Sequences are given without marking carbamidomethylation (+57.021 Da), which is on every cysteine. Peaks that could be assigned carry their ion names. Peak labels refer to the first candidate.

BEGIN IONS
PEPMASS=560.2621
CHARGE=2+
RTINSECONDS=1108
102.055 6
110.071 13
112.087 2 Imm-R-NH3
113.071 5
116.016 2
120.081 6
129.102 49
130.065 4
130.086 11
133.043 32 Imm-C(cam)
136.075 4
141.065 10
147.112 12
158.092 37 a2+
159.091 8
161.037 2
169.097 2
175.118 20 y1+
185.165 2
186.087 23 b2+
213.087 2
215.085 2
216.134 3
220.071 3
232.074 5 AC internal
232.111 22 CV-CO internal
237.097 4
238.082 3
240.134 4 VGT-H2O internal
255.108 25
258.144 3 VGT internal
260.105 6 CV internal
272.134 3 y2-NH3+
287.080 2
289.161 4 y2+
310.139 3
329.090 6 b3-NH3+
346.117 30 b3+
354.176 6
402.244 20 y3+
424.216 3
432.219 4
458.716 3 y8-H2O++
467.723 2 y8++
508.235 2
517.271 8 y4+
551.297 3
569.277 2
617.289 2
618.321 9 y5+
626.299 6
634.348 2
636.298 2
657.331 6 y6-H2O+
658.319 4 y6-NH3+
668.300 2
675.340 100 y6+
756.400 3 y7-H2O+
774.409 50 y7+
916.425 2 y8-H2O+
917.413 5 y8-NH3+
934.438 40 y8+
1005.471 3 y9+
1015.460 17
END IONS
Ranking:
#1 NACVGTDLNR, very high
Mods: only the fixed ones; Mass error: -3.8 ppm; Cleavages seen: 9 of 9; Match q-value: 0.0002; Order not fixed by the main ion series: none

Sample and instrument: Digestion of the proteins employed trypsin. Analysis was carried out on Q Exactive HF-X.